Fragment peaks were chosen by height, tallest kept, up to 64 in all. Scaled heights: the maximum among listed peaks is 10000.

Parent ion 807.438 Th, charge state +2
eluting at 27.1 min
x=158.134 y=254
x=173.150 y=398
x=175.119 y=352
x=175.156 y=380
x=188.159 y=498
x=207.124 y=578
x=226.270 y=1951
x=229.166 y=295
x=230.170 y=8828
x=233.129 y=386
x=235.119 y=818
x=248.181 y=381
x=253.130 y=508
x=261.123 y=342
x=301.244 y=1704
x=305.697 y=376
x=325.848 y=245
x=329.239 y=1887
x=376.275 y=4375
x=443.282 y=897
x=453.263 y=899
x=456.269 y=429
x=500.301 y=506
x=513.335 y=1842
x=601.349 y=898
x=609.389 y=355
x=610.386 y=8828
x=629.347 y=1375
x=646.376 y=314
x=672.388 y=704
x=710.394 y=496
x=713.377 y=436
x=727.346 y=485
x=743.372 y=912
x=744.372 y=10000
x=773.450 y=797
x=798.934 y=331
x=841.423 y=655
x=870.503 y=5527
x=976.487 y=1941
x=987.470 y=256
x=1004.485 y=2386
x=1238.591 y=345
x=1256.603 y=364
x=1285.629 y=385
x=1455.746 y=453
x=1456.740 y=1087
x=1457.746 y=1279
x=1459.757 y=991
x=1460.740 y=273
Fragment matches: 376.275 = y1+ +K(tmt), 513.335 = y2+ +H, 610.386 = y3+ +P, 773.450 = y4+ +Y, 870.503 = y5+ +P, 1285.629 = y9+, 329.239 = b1+ +(tmt)-V, 443.282 = b2+ +N, 500.301 = b3+ +G, 629.347 = b4+ +E, 744.372 = b5+ +D, 841.423 = b6+ +P, 1004.485 = b7+ +Y, 1238.591 = b9+ +PH, 727.346 = b5-NH3+, 987.470 = b7-NH3+, 301.244 = a1+, 601.349 = a4+, 976.487 = a7+, 798.934 = precursor-NH3++, 207.124 = int(PH-CO), 233.129 = int(PY-CO), 235.119 = int(PH), 261.123 = int(PY), 230.170 = intact tag
Suggested sequence: (tmt)-VNGEDPYPHK(tmt) (confidence 99%)
Molecular formula: C67[13C]8H114N16[15N]2O21 | Calculated mass: 1612.8615 Da | Intensity explained: 79% | Bond coverage: 9 of 9 | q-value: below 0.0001 | Protein match: Lysine--tRNA ligase (KARS1, Q15046) | Organism: Homo sapiens

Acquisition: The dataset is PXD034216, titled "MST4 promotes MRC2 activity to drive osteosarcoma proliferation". In terms of species, the sample is from Homo sapiens. The proteins were cleaved with trypsin. Spectra were recorded on Orbitrap Fusion using HCD fragmentation.